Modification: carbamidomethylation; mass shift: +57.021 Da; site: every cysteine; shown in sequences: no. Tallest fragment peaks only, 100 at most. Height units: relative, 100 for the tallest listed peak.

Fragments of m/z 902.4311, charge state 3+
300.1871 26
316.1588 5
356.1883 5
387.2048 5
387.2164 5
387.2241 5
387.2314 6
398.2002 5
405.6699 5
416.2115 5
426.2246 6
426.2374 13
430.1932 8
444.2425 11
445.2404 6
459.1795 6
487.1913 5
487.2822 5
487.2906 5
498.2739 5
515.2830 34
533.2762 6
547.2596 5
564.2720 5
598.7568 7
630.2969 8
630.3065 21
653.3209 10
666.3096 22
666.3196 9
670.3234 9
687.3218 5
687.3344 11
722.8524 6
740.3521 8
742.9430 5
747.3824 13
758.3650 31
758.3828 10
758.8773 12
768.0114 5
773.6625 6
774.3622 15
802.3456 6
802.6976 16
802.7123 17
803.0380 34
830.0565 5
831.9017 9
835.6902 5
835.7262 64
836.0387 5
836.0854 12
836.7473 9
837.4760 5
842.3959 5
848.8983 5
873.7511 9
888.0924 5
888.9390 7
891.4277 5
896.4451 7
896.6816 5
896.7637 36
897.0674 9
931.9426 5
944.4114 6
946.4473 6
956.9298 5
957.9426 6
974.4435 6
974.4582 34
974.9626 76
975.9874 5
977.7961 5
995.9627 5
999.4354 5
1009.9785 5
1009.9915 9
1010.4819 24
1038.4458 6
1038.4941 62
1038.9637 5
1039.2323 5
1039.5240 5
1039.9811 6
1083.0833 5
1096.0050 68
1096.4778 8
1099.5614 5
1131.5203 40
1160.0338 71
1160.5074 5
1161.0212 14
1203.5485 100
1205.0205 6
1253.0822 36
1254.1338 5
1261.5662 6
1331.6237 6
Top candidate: SIVSGADGAGNNFAIGFNEHGAETLEK
Assignment confidence: confident, 99%
Modified residues: none; Formula: C116H177N33O42; Monoisotopic mass: 2704.2729 Da; Mass error: -0.5 ppm; Explained intensity: 65%; Cleavages seen: 15 of 26; Protein: Tubulin-like protein CetZ (NEF87_000710, A0ABY6HLN7); Position in protein: 85-111; Protein's organism: Candidatus Lokiarchaeum; Neutral mass: 2704.271 Da
Assigned peaks: 1203.5485 is y24++; 974.9626 is y18++ isotope; 1160.0338 is y23++; 1096.0050 is y21++; 835.7262 is y25+++; 1038.4941 is y20++; 1131.5203 is y22++; 896.7637 is prec-NH3+++; 1253.0822 is y25++; 974.4582 is y18++; 515.2830 is b6+; 803.0380 is y24+++ isotope; 758.3650 is b9+; 300.1871 is b3+; 630.3065 is b7+; 802.6976 is y24+++; 747.3824 is y7+; 426.2374 is b5-H2O+; 687.3344 is b8+; 444.2425 is b5+; 758.3828 is y14++; 831.9017 is y15++; 666.3196 is y12++; 740.3521 is b9-H2O+; 896.4451 is prec-H2O+++; 888.9390 is y16++; 722.8524 is y13++; 1331.6237 is y12+; 1261.5662 is b14+; 387.2241 is b4+; 564.2720 is y10++; 1009.9785 is y19++

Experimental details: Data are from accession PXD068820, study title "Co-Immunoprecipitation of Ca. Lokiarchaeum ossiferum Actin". The sample analysed here came from Candidatus Lokiarchaeum ossiferum. Conditions of this sample: material: formaldehyde-crosslinked cell lysate; treatment: IgG beads (control); extract: immunoprecipitation, on-bead digest. Enzymatic digestion was performed using trypsin. The experiment used timsTOF HT as its mass spectrometer.